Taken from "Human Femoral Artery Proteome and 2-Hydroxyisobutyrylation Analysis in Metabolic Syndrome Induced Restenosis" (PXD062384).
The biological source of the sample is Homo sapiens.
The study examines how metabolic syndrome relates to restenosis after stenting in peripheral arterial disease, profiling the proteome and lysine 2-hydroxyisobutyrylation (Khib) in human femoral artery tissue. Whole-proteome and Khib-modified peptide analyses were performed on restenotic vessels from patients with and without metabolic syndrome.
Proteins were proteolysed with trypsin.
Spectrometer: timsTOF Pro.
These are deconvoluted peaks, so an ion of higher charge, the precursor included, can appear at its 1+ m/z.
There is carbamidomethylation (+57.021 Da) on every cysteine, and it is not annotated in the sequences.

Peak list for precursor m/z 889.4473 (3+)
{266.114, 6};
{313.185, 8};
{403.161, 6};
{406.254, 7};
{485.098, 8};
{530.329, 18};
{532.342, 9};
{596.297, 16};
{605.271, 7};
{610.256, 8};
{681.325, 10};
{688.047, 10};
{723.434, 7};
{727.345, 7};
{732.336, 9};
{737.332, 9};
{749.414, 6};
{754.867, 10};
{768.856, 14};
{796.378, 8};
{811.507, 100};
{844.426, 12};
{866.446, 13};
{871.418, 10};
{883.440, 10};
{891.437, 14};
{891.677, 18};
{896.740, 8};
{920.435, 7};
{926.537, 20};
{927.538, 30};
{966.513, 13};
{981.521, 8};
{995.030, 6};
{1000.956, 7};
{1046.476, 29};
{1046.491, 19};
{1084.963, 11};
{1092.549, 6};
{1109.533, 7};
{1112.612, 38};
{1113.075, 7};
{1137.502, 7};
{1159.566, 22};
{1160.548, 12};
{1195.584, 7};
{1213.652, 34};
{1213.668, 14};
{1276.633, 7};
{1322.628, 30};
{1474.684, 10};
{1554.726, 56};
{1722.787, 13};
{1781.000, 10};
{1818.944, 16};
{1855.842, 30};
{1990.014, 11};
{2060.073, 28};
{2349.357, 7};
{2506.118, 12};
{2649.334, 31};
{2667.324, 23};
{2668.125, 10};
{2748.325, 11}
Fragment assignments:
811.507 y8
1554.726 b14
1112.612 y10
1213.652 y11
1322.628 b12
1855.842 b16
1046.476 b10
1159.566 b11
926.537 y9
530.329 y5
768.856 b14-H2O²⁺
1722.787 b15-H2O
883.440 precursor-H2O³⁺
313.185 LAQ internal
727.345 b13²⁺
406.254 y8²⁺
403.161 TWD internal
Leading candidate: SEVKPTASDMLYMTWDPALAQIAK
Assignment confidence: highly likely
PTMs: none
Elemental formula: C119H188N28O37S2
Calculated monoisotopic mass: 2665.3132 Da
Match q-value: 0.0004
Source protein: Glioma pathogenesis-related protein 1 (GLIPR1, P48060)
Neutral mass: 2665.320 Da
Order not shown by the fragments: S1-M10, P17-L19, A20-K24